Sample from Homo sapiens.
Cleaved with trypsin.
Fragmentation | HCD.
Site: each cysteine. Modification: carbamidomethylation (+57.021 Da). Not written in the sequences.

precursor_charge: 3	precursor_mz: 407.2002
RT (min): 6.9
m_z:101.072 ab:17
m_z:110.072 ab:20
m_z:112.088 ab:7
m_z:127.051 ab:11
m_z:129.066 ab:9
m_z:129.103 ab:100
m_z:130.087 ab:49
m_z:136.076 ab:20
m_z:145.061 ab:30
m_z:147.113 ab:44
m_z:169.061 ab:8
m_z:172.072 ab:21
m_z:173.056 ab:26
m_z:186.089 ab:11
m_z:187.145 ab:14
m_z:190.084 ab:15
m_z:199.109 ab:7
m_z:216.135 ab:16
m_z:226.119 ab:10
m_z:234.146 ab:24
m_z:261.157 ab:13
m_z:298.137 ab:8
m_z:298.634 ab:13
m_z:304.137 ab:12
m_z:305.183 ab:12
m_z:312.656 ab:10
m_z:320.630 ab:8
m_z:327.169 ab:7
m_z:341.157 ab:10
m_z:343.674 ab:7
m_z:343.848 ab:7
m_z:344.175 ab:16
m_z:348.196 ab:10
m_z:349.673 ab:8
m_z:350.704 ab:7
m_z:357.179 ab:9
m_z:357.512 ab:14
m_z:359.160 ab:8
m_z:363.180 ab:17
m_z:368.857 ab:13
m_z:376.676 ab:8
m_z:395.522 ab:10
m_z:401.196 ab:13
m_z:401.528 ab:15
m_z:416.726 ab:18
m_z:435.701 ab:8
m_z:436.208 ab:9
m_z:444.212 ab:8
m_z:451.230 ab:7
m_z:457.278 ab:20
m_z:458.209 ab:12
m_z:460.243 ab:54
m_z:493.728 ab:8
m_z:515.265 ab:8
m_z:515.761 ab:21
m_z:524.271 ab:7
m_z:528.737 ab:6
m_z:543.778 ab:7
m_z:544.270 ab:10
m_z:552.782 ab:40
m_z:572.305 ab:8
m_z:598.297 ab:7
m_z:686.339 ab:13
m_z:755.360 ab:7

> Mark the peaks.
147.113 = y1 +K, 234.146 = y2 +S, 305.183 = y3 +A, 348.196 = y6++ +RAY, 416.726 = y7++ +H, 460.243 = y8++ +S, 524.271 = y9++ +Q, 552.782 = y10++ +G, 368.857 = y10+++, 173.056 = b2 +N(deam)G, 341.157 = b6++, 376.676 = b7++ +A, 458.209 = b8++ +Y, 493.728 = b9++ +A, 129.103 = y1-H2O, 130.087 = y1-NH3, 216.135 = y2-H2O, 515.265 = y9-H2O++, 515.761 = y9-NH3++, 543.778 = y10-H2O++, 544.270 = y10-NH3++, 145.061 = a2, 401.196 = precursor-H2O+++, 401.528 = precursor-NH3+++, 186.089 = internal GQ, 101.072 = imm Q, 110.072 = imm H, 112.088 = imm R-NH3, 136.076 = imm Y

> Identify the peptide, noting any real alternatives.
N(deam)GQSHRAYASK (confidence 99%)